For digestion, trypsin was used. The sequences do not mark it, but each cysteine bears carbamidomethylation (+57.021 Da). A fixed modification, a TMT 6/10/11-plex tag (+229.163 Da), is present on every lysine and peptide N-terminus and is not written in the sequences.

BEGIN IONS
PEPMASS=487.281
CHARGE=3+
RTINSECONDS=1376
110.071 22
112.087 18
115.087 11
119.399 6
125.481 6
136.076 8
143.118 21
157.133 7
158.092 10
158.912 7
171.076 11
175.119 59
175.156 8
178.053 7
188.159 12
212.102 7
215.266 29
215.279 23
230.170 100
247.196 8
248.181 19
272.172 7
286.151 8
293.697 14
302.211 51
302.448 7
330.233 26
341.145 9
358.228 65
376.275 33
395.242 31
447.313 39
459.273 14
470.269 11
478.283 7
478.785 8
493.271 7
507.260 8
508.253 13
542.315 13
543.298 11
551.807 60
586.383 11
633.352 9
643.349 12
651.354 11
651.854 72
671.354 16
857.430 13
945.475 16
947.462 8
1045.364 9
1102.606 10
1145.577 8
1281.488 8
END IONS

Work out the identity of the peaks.
  376.275 y1 +K
  447.313 y2 +A
  302.211 y3(2+) +R
  395.242 y5(2+) +AD
  1102.606 y8 +PSE
  551.807 y8(2+)
  358.228 b1 +Q
  542.315 b3 +PS
  671.354 b4 +E
  507.260 b7(2+) +ADR
  586.383 y3-17
  293.697 y3-17(2+)
  543.298 y8-17(2+)
  330.233 a1
  112.087 R-17 immonium
  230.170 whole tag

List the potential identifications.
QPSEADRAK - high, 99%

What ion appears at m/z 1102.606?
The peak at m/z 1102.606 is y8: the last 8 residues (PSEADRAK), charge 1+.